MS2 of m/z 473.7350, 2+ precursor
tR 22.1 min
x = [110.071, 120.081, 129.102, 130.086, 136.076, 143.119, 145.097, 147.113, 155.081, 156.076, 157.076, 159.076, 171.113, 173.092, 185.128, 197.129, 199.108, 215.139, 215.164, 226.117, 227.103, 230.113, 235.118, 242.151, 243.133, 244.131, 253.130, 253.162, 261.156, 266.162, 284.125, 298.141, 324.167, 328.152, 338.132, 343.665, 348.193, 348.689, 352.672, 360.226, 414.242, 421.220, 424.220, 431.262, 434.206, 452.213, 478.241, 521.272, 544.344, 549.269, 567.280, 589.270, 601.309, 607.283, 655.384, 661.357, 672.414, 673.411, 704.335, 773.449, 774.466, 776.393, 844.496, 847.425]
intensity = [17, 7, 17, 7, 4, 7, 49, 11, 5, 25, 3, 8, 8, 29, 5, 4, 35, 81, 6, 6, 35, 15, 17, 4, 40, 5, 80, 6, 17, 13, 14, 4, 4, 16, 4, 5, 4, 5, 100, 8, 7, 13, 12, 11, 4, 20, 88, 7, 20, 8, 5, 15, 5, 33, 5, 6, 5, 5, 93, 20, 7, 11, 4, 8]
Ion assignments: 156.076 = y1; 253.130 = y2; 324.167 = y3; 421.220 = y4; 478.241 = y5; 607.283 = y6; 704.335 = y7; 352.672 = y7(2+); 243.133 = b2; 235.118 = y2-H2O; 589.270 = y6-H2O; 343.665 = y7-H2O(2+); 215.139 = a2; 155.081 = int. GP; 199.108 = int. EP-CO; 226.117 = int. GPA; 227.103 = int. EP; 284.125 = int. PEG; 452.213 = int. PEGPA; 549.269 = int. PEGPAP; 110.071 = immonium H
Best candidate: LEPEGPAPH
Confidence: confident
Modified residues: none
Precursor error: -0.2 ppm
Matched intensity: 64%
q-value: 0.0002
Neutral mass: 945.455 Da
Residues whose order the peaks leave open: L1-E2

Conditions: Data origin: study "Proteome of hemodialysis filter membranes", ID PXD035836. Sample origin: Homo sapiens. Recorded for this sample: material: hemodialysis membrane eluate; clinical group: end stage renal disease; treatment: hemodialysis; extract: chaotropic buffer elution; time: day 9; method: Orbitrap Exploris 480 with FAIMS. Protease used: trypsin. The data were collected using HCD fragmentation.